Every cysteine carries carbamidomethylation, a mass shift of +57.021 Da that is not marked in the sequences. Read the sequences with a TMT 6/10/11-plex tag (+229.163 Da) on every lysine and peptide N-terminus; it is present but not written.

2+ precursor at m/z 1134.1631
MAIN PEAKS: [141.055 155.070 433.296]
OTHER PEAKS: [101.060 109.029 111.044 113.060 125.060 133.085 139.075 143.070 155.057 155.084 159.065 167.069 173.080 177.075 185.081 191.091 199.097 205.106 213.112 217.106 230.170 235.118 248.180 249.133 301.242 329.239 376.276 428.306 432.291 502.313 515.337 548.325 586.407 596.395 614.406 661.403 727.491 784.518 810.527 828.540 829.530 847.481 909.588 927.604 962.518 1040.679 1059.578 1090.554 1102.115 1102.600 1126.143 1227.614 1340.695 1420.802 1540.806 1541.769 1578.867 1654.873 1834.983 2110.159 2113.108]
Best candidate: VVSVLTVLHQDWLN(deam)GK
Chance of being right: 99%
Other candidates: none in contention
Chemical formula: C99[13C]8H173N23[15N]2O28; Theoretical neutral mass: 2266.3091 Da; Intensity explained: 30%; Bond coverage: 15 of 15; Stretches of unproven order: none
Explained peaks:
376.276: y1
433.296: y2
548.325: y3
661.403: y4
847.481: y5
962.518: y6
1090.554: y7
1227.614: y8
1340.695: y9
1540.806: y11
329.239: b1
428.306: b2
515.337: b3
614.406: b4
727.491: b5
828.540: b6
927.604: b7
1040.679: b8
596.395: b4-18
810.527: b6-18
909.588: b7-18
301.242: a1
586.407: a4
230.170: whole tag

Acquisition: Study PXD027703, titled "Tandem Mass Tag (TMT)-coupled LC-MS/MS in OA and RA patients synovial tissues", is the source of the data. Species of origin: Homo sapiens. Sample details: run type: fraction series; material: synovial tissue; mixed groups: rheumatoid arthritis pools and osteoarthritis pools; extract: high pH reversed-phase peptide fraction. The digesting enzyme was trypsin. For these measurements the instrument was Q Exactive and fragmentation was done by HCD.